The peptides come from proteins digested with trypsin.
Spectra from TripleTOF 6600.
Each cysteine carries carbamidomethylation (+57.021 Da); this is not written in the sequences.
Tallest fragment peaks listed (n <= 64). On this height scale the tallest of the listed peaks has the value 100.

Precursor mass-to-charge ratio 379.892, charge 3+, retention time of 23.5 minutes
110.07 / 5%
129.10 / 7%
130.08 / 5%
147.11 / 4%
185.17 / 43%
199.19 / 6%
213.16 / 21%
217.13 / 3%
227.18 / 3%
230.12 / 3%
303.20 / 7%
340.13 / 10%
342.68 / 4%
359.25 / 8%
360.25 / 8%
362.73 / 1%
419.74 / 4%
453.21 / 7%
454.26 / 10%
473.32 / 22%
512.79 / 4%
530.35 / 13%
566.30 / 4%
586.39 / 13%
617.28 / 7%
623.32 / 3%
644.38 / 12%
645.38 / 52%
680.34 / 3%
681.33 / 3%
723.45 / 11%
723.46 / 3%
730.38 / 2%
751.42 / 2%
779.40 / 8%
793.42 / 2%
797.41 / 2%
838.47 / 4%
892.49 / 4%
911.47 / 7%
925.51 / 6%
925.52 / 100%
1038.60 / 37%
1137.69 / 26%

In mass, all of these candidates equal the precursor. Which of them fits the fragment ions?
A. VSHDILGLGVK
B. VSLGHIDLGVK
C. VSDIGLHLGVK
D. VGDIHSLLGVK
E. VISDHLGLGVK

Option E, VISDHLGLGVK. b and y ions that find a matching peak: 6 for A, 6 for B, 5 for C, 4 for D and 11 for E.

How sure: 99%
Annotated peaks: {"185.17": "a2", "1038.60": "y10", "473.32": "y5", "213.16": "b2", "586.39": "y6", "723.45": "y7", "454.26": "y9-H2O++", "303.20": "y3", "453.21": "ISDH internal", "925.51": "y9", "110.07": "immonium H", "130.08": "y1-NH3", "419.74": "y8++", "147.11": "y1", "838.47": "y8", "892.49": "b9"}